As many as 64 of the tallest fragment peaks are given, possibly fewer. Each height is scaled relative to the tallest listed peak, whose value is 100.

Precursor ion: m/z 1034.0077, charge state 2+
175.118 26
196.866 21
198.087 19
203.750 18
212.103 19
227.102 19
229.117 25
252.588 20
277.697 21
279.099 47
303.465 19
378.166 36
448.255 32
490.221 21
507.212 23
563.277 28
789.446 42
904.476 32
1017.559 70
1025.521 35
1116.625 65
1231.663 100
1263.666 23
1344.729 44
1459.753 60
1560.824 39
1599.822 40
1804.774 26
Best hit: YDVETDIDVLDLLDTATR 99%
Chemical formula: C89H143N21O35
Calculated mass: 2066.0055 Da
Intensity explained: 69%
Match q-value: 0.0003
Residues the ladder does not order: Y1-D2, T15-T17
Annotation: 175.118 is y1 | 229.117 is VE internal | 279.099 is b2 | 378.166 is b3 | 448.255 is y4 | 507.212 is b4 | 563.277 is y5 | 789.446 is y7 | 904.476 is y8 | 1017.559 is y9 | 1116.625 is y10 | 1231.663 is y11 | 1344.729 is y12 | 1459.753 is y13 | 1560.824 is y14

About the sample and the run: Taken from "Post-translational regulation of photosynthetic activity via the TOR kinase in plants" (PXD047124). The analysed material came from Nicotiana benthamiana. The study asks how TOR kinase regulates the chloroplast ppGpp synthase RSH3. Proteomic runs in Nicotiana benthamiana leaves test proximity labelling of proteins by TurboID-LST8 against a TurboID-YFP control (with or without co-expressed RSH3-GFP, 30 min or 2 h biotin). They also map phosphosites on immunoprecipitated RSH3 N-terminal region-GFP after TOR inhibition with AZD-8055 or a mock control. The sample: material: leaf. For digestion, trypsin was used. Acquired on Q Exactive with HCD.